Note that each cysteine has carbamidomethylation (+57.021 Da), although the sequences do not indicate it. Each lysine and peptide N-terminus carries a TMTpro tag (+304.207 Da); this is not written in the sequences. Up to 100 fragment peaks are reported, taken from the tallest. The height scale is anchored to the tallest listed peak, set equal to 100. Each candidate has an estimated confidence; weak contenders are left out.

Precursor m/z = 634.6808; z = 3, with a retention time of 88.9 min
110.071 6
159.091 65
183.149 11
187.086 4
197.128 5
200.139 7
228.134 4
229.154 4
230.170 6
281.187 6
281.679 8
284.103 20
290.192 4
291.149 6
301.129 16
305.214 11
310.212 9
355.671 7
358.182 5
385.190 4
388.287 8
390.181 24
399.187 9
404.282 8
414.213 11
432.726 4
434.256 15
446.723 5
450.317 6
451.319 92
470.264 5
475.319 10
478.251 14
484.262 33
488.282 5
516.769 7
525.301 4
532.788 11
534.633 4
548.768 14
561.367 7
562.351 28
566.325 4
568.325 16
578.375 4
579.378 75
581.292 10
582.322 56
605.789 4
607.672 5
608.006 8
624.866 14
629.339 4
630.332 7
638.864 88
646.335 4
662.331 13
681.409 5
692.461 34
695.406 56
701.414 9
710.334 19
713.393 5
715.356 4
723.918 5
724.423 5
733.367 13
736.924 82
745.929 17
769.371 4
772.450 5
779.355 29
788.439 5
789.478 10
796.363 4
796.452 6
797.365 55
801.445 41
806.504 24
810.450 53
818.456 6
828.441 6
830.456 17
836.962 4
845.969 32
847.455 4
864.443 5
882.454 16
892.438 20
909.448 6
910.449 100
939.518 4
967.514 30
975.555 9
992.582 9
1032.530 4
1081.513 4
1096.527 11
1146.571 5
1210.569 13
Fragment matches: {"451.319": "y1 +K", "579.378": "y2 +Q", "290.192": "y2^2+", "692.461": "y3 +L", "806.504": "y4 +N", "992.582": "y5 +W", "434.256": "b1 +E", "581.292": "b2 +M[+15.9949]", "710.334": "b3 +E", "797.365": "b4 +S", "910.449": "b5 +I", "1096.527": "b6 +W", "1210.569": "b7 +N", "561.367": "y2-H2O", "562.351": "y2-NH3", "281.679": "y2-NH3^2+", "789.478": "y4-NH3", "975.555": "y5-NH3", "488.282": "y5-NH3^2+", "646.335": "b3-CH4SO", "733.367": "b4-CH4SO", "779.355": "b4-H2O", "892.438": "b5-H2O", "1032.530": "b6-CH4SO", "1146.571": "b7-CH4SO", "769.371": "a4", "882.454": "a5", "414.213": "int IWN", "159.091": "W immonium", "305.214": "whole tag"}
Peptide: EM[+15.9949]ESIWNLQK (0.99)
Calculated mass: 1901.0214 Da
Explained intensity: 43%
Protein: FMR1-interacting protein NUFIP2 (NUFIP2, Q7Z417)
Location: 668-677
Neutral mass: 1901.021 Da
Order not shown by the fragments: none

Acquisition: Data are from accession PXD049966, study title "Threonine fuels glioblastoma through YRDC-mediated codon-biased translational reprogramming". The sample material stems from Homo sapiens. Conditions of this sample: strain: GSC456; material: glioblastoma stem cells; health: glioblastoma; fraction: 04. Digested with trypsin. Fragmentation by HCD; spectra measured on Orbitrap Fusion Lumos.